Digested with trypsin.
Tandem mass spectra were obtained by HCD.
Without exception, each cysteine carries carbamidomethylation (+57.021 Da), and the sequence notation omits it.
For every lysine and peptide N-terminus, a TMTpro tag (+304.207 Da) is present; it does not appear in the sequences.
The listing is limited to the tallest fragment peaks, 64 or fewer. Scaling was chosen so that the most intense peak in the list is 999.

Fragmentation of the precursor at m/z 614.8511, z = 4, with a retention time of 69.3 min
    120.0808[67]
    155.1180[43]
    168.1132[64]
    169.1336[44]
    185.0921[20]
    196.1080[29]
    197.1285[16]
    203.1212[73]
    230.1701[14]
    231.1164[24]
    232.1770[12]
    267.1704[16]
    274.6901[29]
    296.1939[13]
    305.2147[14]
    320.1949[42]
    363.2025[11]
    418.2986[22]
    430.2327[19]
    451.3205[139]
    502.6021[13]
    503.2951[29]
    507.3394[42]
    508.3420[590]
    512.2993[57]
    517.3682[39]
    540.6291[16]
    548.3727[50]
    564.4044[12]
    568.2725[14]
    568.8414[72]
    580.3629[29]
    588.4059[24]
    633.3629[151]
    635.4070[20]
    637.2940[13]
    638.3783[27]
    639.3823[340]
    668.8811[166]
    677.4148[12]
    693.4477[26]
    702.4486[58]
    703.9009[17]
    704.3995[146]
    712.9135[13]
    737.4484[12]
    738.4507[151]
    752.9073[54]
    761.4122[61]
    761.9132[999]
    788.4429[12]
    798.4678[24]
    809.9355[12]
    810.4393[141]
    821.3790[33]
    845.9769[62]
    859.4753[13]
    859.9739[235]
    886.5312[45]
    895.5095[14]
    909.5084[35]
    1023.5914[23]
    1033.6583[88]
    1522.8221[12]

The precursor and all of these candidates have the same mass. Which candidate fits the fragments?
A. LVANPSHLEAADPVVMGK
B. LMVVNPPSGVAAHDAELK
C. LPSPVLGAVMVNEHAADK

Candidate A, LVANPSHLEAADPVVMGK. b and y ions with a match: 21 for A, 5 for B and 2 for C.

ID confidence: near certain, 99%
Labelled peaks:
451.3205 → y1+
508.3420 → y2+
639.3823 → y3+
320.1949 → y3++
738.4507 → y4+
418.2986 → b1+
517.3682 → b2+
588.4059 → b3+
702.4486 → b4+
886.5312 → b6+
1023.5914 → b7+
512.2993 → b7++
568.8414 → b8++
633.3629 → b9++
668.8811 → b10++
704.3995 → b11++
1522.8221 → b12+
761.9132 → b12++
810.4393 → b13++
859.9739 → b14++
909.5084 → b15++
503.2951 → b7-H2O++
752.9073 → b12-H2O++
169.1336 → int(PV-CO)
185.0921 → int(PS)
197.1285 → int(PV)
203.1212 → int(VM-CO)
231.1164 → int(VM)
305.2147 → cleaved tag